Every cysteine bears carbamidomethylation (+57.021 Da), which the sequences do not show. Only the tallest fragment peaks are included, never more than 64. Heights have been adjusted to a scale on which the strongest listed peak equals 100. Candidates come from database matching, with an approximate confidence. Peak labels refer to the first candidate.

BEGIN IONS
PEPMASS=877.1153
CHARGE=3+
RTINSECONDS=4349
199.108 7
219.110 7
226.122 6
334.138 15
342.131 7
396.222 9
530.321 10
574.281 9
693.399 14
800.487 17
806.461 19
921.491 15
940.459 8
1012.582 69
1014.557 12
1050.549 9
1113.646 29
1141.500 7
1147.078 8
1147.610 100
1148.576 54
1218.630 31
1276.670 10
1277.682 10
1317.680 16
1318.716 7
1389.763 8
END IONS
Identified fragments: 530.321 [y4]; 693.399 [y5]; 806.461 [y6]; 921.491 [y7]; 1050.549 [y8]; 1147.610 [y9]; 1218.630 [y10]; 1317.680 [y11]; 396.222 [b4]
Top hit: APVQDGKEDTVTAVAPEDIYLIER
ID confidence: 90%
Mods: none | Molecular formula: C115H185N29O41 | Calculated mass: 2628.3283 Da | Error: -1.6 ppm | Intensity explained: 44% | Bond coverage: 9 of 23 | Protein: serine-type D-Ala-D-Ala carboxypeptidase (dacA, A0A0H2UPH1) | Location: 310-333 | Precursor neutral mass: 2628.324 Da | Order taken from the database: A1-Q4, D5-A13, L21-R24

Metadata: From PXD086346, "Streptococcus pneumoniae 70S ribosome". Origin (species): Streptococcus pneumoniae TIGR4. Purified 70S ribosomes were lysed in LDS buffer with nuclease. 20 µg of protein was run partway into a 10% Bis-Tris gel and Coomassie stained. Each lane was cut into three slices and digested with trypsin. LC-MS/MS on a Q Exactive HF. Conditions of this sample: strain: TIGR4; material: purified 70S ribosome; genotype: wild type; extract: in-gel trypsin digest, three gel slices. The digesting enzyme was trypsin. Spectra were acquired on Q Exactive HF.